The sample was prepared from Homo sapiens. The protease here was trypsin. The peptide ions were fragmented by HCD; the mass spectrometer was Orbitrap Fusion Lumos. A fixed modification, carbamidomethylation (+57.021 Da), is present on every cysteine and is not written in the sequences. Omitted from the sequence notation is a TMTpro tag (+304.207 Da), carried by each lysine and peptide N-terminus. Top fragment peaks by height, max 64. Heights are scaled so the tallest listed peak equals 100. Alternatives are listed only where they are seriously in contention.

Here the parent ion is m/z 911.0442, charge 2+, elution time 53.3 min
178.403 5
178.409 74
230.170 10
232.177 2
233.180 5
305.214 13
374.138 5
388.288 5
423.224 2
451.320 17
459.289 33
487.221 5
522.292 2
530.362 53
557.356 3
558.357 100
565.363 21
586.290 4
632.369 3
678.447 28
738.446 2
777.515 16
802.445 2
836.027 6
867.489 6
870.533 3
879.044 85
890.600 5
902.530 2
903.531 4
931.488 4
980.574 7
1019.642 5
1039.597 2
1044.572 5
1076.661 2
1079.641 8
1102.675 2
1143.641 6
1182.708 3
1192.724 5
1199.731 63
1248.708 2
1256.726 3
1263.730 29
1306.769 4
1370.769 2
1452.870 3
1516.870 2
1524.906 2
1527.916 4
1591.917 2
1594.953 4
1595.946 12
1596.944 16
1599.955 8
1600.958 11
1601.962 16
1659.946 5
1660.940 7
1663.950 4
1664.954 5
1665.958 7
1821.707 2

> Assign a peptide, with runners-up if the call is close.
PGVPM(+15.99)EIVLNK [secure]

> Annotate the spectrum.
305.21 (tag ion); 374.14 (internal PM(+15.99)E); 451.32 (y1); 459.29 (b2); 487.22 (internal PM(+15.99)EI); 530.36 (a3); 558.36 (b3); 565.36 (y2); 586.29 (internal PM(+15.99)EIV); 632.37 (y8^2+); 678.45 (y3); 738.45 (b5-64); 777.52 (y4); 802.45 (b5); 867.49 (b6-64); 879.04 (parent-64^2+); 890.60 (y5); 902.53 (parent-17^2+); 931.49 (b6); 980.57 (b7-64); 1019.64 (y6); 1044.57 (b7); 1079.64 (b8-64); 1102.68 (y7-64); 1143.64 (b8); 1192.72 (b9-64); 1199.73 (y8-64); 1256.73 (b9); 1263.73 (y8); 1306.77 (b10-64); 1370.77 (b10)

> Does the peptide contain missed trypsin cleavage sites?
There are none.